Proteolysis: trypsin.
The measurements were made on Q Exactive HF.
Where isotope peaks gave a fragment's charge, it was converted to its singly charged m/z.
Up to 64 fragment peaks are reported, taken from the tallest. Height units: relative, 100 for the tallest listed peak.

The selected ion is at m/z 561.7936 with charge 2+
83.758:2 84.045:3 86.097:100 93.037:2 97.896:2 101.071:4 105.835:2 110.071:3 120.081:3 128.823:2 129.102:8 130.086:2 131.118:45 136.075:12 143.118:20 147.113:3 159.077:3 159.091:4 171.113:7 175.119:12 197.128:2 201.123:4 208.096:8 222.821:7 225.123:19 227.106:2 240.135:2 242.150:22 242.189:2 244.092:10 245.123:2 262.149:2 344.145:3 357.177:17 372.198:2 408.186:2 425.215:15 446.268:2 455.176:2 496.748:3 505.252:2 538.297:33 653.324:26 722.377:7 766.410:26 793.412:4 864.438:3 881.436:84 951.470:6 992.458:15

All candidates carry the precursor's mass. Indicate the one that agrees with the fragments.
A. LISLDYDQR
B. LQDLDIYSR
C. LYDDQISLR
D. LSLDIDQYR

Candidate B. How many b and y ions does each candidate match? 2 for A, 10 for B, 2 for C and 3 for D.

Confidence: very high, 99%
Matched peaks: 175.119 is y1, 262.149 is y2, 425.215 is y3, 538.297 is y4, 653.324 is y5, 766.410 is y6, 881.436 is y7, 505.252 is y8^2, 242.150 is b2, 357.177 is b3, 245.123 is y2-NH3, 408.186 is y3-NH3, 992.458 is y8-NH3, 225.123 is b2-NH3, 244.092 is QD internal, 344.145 is DLD internal, 84.045 is imm Q-NH3, 86.097 is imm L/I, 101.071 is imm Q, 136.075 is imm Y